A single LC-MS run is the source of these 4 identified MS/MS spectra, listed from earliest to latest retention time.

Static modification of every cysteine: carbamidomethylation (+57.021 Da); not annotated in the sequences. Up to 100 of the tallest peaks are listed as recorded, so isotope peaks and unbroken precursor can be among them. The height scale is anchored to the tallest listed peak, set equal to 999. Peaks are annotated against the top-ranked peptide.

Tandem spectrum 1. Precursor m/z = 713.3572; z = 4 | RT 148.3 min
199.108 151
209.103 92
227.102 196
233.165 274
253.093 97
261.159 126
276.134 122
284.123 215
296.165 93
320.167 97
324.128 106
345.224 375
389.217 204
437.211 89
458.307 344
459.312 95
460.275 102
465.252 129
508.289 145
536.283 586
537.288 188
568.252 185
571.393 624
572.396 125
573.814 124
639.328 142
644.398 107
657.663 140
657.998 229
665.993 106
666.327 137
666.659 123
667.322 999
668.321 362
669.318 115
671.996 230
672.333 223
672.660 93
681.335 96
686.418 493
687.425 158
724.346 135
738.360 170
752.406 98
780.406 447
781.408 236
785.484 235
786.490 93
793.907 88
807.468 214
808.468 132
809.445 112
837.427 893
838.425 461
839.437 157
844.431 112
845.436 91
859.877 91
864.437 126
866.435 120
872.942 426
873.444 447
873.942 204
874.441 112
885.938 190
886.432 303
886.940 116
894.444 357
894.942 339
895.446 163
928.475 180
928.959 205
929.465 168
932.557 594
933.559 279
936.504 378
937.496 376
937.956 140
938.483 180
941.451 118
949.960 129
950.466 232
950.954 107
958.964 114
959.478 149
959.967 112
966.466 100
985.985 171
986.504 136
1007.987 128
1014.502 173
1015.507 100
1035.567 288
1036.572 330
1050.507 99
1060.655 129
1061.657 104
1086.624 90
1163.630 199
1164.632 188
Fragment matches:
345.22 y3
458.31 y4
571.39 y5
686.42 y6
785.48 y7
932.56 y8
894.44 y15++
958.96 y16++
672.00 y17+++
465.25 b4
536.28 b5
667.32 b6
780.41 b7
837.43 b8
1086.62 y9-NH3
885.94 y15-NH3++
949.96 y16-H2O++
950.47 y16-NH3++
508.29 a5
639.33 a6
752.41 a7
199.11 internal PE-CO
209.10 internal HA
227.10 internal PE
253.09 internal DH
284.12 internal GPE
324.13 internal DHA
437.21 internal LDHA
459.31 y4 isotope
537.29 b5 isotope
572.40 y5 isotope
668.32 b6 isotope
669.32 b6 2nd isotope
672.33 y17+++ isotope
687.43 y6 isotope
781.41 b7 isotope
786.49 y7 isotope
838.43 b8 isotope
886.43 y15-NH3++ isotope
886.94 y15-NH3++ 2nd isotope
894.94 y15++ isotope
895.45 y15++ 2nd isotope
933.56 y8 isotope
Top candidate: VLDHAMIGPEGTDNCHK[+43.0058]FVDILGLR
P(correct): 99%
Precursor error: +1.6 ppm | Explained intensity: 55% | Protein's organism: Homo sapiens

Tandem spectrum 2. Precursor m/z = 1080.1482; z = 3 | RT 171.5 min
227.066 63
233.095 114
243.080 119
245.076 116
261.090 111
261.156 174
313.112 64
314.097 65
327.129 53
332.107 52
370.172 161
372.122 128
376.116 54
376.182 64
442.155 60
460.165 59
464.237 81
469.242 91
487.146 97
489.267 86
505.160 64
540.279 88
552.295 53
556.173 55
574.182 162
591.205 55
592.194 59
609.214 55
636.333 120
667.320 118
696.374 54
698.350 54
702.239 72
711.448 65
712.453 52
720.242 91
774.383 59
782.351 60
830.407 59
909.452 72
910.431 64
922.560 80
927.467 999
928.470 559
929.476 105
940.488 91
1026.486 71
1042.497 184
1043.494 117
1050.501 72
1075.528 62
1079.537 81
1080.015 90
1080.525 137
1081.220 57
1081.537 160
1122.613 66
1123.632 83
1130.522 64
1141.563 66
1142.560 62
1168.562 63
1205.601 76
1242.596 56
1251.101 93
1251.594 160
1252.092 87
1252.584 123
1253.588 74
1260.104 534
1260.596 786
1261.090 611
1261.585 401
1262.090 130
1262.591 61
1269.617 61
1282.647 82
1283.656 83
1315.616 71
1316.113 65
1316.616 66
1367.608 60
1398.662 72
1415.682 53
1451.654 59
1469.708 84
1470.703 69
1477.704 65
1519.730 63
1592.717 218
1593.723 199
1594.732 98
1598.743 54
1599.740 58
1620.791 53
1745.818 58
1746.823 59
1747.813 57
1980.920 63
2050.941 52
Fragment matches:
261.16 y2
376.18 y3
489.27 y4
636.33 y5
830.41 y7
927.47 y8
464.24 y8++
1042.50 y9
1141.56 y10
1269.62 y11
1398.66 y12
1469.71 y13
1598.74 y14
1745.82 y15
2050.94 y18
1075.53 y19++
1260.10 y23++
261.09 b2
505.16 b4
592.19 b5
720.24 b6
909.45 y8-H2O
910.43 y8-NH3
1251.59 y11-H2O
1130.52 y20-H2O++
1251.10 y23-H2O++
1315.62 y24-NH3++
243.08 b2-H2O
372.12 b3-H2O
487.15 b4-H2O
574.18 b5-H2O
702.24 b6-H2O
233.10 a2
227.07 internal ED-H2O
245.08 internal ED
314.10 internal EDS-H2O
332.11 internal EDS
370.17 internal QPSG
376.12 internal MED
460.17 internal EDSQ
469.24 internal PSGQV
540.28 internal PSGQVA
552.30 internal PGHFL
667.32 internal PGHFLD
928.47 y8 isotope
929.48 y8 2nd isotope
1043.49 y9 isotope
1142.56 y10 isotope
1260.60 y23++ isotope
1261.09 y23++ 2nd isotope
1261.59 y23++ 3rd isotope
1316.11 y24-NH3++ isotope
1316.62 y24-NH3++ 2nd isotope
1470.70 y13 isotope
1599.74 y14 isotope
1746.82 y15 isotope
1747.81 y15 2nd isotope
Top candidate: EMEDSQPSGQVASFFEAEQVDPGHFLDNK
P(correct): 99%
Precursor error: +1.0 ppm | Explained intensity: 71% | Protein's organism: Homo sapiens

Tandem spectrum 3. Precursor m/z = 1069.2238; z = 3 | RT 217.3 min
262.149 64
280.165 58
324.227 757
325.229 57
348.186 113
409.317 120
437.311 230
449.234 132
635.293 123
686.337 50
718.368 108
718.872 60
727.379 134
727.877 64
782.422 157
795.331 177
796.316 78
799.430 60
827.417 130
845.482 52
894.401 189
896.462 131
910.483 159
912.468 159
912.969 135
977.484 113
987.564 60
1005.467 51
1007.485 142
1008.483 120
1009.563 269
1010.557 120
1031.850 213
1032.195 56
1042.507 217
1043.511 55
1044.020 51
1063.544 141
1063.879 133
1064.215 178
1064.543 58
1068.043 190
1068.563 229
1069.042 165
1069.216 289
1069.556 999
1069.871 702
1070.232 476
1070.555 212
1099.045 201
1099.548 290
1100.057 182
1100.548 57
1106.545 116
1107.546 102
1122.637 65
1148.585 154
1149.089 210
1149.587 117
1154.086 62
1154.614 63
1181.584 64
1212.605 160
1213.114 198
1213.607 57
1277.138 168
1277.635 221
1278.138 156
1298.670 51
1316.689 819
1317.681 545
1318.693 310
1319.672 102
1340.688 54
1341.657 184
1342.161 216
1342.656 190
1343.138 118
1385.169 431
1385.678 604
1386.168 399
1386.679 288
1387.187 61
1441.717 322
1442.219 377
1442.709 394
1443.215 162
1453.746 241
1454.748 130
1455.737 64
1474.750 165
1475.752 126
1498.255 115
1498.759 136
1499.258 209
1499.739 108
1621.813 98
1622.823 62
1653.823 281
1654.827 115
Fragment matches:
348.19 y4
449.23 y5
635.29 y7
795.33 y8
894.40 y9
1007.49 y10
1106.55 y11
1316.69 y13
727.38 y14++
1653.82 y16
827.42 y16++
912.47 y18++
1042.51 y20++
1099.05 y21++
1148.59 y22++
1212.61 y23++
1277.14 y24++
1341.66 y25++
1385.17 y26++
1441.72 y27++
1498.26 y28++
324.23 b3
437.31 b4
782.42 b7
910.48 b8
1009.56 b9
1122.64 b10
1453.75 b13
1298.67 y13-H2O
718.37 y14-H2O++
409.32 a4
1063.54 prec-NH3+++
1069.22 prec+++
325.23 b3 isotope
718.87 y14-H2O++ isotope
727.88 y14++ isotope
912.97 y18++ isotope
1008.48 y10 isotope
1063.88 prec-NH3+++ isotope
1064.22 prec-NH3+++ 2nd isotope
1064.54 prec-NH3+++ 3rd isotope
1069.56 prec+++ isotope
1099.55 y21++ isotope
1100.06 y21++ 2nd isotope
1107.55 y11 isotope
1149.09 y22++ isotope
1149.59 y22++ 2nd isotope
1213.11 y23++ isotope
1213.61 y23++ 2nd isotope
1277.64 y24++ isotope
1278.14 y24++ 2nd isotope
1317.68 y13 isotope
1318.69 y13 2nd isotope
1342.16 y25++ isotope
1342.66 y25++ 2nd isotope
1385.68 y26++ isotope
1442.22 y27++ isotope
1442.71 y27++ 2nd isotope
1443.22 y27++ 3rd isotope
1454.75 b13 isotope
1498.76 y28++ isotope
1499.26 y28++ 2nd isotope
1654.83 y16 isotope
Top candidate: LPILSEEQVIMEAVAEHPIVIVCGETGSGK
P(correct): 99%
Precursor error: +2.7 ppm | Explained intensity: 73% | Protein's organism: Homo sapiens

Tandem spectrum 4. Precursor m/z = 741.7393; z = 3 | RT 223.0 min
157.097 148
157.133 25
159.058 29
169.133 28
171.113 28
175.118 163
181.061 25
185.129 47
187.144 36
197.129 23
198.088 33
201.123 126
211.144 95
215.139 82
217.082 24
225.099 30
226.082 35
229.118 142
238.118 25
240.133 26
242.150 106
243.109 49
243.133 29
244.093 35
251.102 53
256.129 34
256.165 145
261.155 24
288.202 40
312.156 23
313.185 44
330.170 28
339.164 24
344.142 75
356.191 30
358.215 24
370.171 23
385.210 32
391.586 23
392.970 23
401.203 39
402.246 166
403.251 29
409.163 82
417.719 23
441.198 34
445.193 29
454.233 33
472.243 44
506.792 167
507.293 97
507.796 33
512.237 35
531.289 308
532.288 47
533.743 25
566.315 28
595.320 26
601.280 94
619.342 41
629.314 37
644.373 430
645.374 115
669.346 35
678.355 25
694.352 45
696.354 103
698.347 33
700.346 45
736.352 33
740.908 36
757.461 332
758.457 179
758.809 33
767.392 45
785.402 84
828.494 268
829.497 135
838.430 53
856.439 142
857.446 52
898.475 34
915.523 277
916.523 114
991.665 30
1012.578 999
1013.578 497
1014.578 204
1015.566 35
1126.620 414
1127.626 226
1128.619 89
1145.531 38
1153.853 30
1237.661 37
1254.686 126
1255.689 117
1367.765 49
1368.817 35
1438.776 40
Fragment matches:
175.12 y1
288.20 y2
402.25 y3
531.29 y4
644.37 y5
757.46 y6
828.49 y7
915.52 y8
1012.58 y9
506.79 y9++
1126.62 y10
1254.69 y11
1367.77 y12
157.10 b2
256.17 b3
385.21 b4
601.28 b6
785.40 b8
856.44 b9
1237.66 y11-NH3
696.35 b7-H2O
767.39 b8-H2O
838.43 b9-H2O
157.13 internal LA-CO
185.13 internal LA
187.14 internal TL-CO
197.13 internal TL-H2O
201.12 internal VE-CO
215.14 internal TL
217.08 internal DT
226.08 internal EN-H2O
229.12 internal VE
238.12 internal PSA-H2O
242.15 internal LQ
243.11 internal QN
243.13 internal LE
244.09 internal EN
256.13 internal PSA
313.19 internal ALQ
356.19 internal LQN
370.17 internal NPSA
401.20 internal DTLA
445.19 internal VEDT
403.25 y3 isotope
507.29 y9++ isotope
507.80 y9++ 2nd isotope
532.29 y4 isotope
645.37 y5 isotope
829.50 y7 isotope
857.45 b9 isotope
916.52 y8 isotope
1013.58 y9 isotope
1014.58 y9 2nd isotope
1127.63 y10 isotope
1255.69 y11 isotope
Top candidate: GVVEDTLAALQNPSALLENLR
P(correct): 99%
Precursor error: +2.4 ppm | Explained intensity: 80% | Protein's organism: Homo sapiens

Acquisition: Sample organism: Homo sapiens. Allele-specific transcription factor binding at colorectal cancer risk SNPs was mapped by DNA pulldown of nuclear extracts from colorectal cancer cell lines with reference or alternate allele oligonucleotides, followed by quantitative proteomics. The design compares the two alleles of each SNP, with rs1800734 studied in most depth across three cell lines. Recorded for this sample: strain: LoVo. Digestion enzyme: trypsin. Dissociation method: HCD.